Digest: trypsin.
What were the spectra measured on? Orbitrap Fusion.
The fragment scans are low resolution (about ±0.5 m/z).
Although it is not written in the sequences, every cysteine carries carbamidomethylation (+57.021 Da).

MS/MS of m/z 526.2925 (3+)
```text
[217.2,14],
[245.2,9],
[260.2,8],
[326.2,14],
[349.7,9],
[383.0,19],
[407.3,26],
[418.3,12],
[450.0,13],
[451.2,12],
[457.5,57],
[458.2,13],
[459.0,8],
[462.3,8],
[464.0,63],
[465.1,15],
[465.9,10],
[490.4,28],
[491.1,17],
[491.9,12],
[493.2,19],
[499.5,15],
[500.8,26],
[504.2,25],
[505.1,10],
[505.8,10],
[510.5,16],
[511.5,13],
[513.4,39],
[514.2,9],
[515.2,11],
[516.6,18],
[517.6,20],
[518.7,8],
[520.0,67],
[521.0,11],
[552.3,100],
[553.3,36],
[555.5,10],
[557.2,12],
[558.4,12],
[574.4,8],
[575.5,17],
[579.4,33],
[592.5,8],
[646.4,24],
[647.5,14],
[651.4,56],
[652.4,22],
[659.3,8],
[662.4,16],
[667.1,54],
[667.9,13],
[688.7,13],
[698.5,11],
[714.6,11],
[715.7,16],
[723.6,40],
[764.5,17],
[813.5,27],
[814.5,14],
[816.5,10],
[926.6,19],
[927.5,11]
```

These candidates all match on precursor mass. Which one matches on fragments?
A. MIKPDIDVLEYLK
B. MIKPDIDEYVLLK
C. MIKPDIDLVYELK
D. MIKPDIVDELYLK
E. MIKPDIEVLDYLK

Option C.

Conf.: secure, 99%
Peak identities: 217.2 a2; 245.2 b2; 260.2 y2; 349.7 b6^2; 383.0 y6^2; 407.3 b7^2; 464.0 b8^2; 513.4 b9^2; 552.3 y4; 553.3 y4 isotope; 651.4 y5; 652.4 y5 isotope; 659.3 b11^2; 667.1 y11^2; 698.5 b6; 723.6 y12^2; 764.5 y6; 813.5 b7; 814.5 b7 isotope; 926.6 b8; 927.5 b8 isotope